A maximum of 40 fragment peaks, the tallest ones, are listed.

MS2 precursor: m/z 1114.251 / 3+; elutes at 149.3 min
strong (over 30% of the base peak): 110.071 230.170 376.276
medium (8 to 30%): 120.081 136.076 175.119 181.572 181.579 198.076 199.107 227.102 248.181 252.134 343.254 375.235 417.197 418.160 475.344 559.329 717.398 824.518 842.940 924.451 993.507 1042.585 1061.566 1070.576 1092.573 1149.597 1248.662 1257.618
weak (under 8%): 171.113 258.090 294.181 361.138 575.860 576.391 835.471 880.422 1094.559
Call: [TMT6plex]-LTDGTFEVGVHIADVSYFVPEGSSLDK[TMT6plex] - fairly high
Calculated mass: 3339.7280 Da
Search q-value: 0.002
Protein: DIS3-like exonuclease 2 (Dis3l2, Q8CI75)
Order not fixed by the main ion series: T2-D3, G4-T5, F6-E7, H11-D14, V15-V19, P20-E21, G22-D26
Peak assignments: 110.07: imm(H), 120.08: imm(F), 136.08: imm(Y), 199.11: PE-CO internal, 227.10: PE internal, 230.17: whole tag, 294.18: y3-NH3²⁺, 343.25: b1, 376.28: y1, 559.33: b3, 717.40: b5, 835.47: y6, 842.94: b14²⁺, 993.51: b7, 1061.57: y8, 1092.57: b8, 1149.60: b9, 1248.66: b10

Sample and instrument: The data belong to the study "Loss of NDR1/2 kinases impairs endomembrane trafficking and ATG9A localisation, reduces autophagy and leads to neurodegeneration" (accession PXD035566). Sampled organism(s): Mus musculus. Recorded for this sample: strain: C57BL/6J background; material: hippocampus; time: postnatal day 20; extract: total proteome (phospho-enrichment flow-through), high-pH reversed-phase fraction; tmt mix: 5 control and 5 Ndr1/2 double knockout hippocampi; fraction: high-pH fraction 4. The enzyme used for digestion was trypsin. Run on Orbitrap Eclipse, fragmented with HCD.